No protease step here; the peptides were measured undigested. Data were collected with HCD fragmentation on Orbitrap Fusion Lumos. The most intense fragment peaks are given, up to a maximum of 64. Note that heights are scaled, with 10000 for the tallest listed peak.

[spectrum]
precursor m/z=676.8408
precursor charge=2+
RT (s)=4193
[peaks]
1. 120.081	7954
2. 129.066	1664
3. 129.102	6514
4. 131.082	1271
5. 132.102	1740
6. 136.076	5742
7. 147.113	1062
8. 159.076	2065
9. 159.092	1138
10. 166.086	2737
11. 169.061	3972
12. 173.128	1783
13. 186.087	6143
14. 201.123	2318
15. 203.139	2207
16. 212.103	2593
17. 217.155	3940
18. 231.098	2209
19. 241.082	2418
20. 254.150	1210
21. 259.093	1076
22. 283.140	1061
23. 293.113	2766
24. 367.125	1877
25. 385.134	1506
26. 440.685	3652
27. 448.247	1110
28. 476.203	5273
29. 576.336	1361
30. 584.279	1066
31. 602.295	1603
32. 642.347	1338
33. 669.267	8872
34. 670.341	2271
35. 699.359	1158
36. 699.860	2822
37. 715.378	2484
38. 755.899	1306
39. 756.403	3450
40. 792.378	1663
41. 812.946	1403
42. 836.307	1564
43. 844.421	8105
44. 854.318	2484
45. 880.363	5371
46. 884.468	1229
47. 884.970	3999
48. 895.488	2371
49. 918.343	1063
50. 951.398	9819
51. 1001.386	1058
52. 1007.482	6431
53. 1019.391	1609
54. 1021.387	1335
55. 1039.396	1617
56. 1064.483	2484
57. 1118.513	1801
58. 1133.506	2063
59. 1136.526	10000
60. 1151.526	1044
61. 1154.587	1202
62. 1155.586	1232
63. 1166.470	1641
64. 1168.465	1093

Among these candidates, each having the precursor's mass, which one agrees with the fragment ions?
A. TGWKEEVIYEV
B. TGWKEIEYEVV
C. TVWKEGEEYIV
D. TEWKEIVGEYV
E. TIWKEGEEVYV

It is B, TGWKEIEYEVV. Tally of matched b and y ions: 2 for A, 7 for B, 1 for C, 1 for D and 2 for E.

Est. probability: 0.99
Assignments: 217.16 [y2], 159.08 [b2], 602.30 [b5], 715.38 [b6], 844.42 [b7], 1007.48 [b8], 1136.53 [b9], 584.28 [b5-H2O], 1118.51 [b9-H2O], 131.08 [a2], 136.08 [imm. Y], 159.09 [imm. W]
Likely co-fragmented peptide: AHVDDMPNALSAL [z=2] - 132.10 [y1], 203.14 [y2], 669.27 [b6], 880.36 [b8], 951.40 [b9], 1064.48 [b10]